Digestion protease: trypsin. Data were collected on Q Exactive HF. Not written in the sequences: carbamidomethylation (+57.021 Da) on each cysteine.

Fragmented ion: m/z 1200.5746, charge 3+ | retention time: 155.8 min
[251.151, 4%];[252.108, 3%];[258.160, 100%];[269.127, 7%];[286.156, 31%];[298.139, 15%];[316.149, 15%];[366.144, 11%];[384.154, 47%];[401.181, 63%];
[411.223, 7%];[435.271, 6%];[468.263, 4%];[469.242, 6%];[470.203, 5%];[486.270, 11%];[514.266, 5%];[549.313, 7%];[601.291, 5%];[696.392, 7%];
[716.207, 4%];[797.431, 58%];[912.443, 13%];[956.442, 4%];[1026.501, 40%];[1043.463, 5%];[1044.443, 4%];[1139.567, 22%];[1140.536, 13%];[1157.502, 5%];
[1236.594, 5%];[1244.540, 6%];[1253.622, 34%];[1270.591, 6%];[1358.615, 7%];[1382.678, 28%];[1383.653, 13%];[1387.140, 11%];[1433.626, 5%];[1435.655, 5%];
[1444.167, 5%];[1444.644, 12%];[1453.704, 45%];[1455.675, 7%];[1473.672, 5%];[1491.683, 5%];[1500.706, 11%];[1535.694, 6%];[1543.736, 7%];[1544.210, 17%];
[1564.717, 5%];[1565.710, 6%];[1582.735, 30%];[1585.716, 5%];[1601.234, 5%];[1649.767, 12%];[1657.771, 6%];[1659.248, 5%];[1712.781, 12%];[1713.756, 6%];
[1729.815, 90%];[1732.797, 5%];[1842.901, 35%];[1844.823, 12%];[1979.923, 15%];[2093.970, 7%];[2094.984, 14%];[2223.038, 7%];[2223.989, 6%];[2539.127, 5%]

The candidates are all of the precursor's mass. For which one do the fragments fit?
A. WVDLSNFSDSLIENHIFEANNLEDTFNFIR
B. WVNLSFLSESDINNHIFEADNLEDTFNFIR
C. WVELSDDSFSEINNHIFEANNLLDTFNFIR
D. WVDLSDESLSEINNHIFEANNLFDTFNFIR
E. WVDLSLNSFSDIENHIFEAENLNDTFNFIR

E
Matched b and y ions stand at 19 for A, 11 for B, 7 for C, 11 for D and 22 for E.

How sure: firm, 99%
Fragment assignments: 251.151 [internal HI]; 252.108 [internal NH]; 258.160 [a2]; 286.156 [b2]; 298.139 [internal DLS-H2O]; 316.149 [internal DLS]; 401.181 [b3]; 435.271 [y3]; 486.270 [a4]; 514.266 [b4]; 549.313 [y4]; 601.291 [b5]; 696.392 [y5]; 797.431 [y6]; 912.443 [y7]; 1026.501 [y8]; 1139.567 [y9]; 1236.594 [y10-NH3]; 1253.622 [y10]; 1382.678 [y11]; 1444.167 [b25-NH3^2]; 1453.704 [y12]; 1491.683 [y25-NH3^2]; 1543.736 [y26^2]; 1564.717 [y13-H2O]; 1565.710 [y13-NH3]; 1582.735 [y13]; 1657.771 [y28^2]; 1712.781 [y14-NH3]; 1729.815 [y14]; 1842.901 [y15]; 1979.923 [y16]; 2093.970 [y17]; 2094.984 [y17 isotope]; 2223.038 [y18]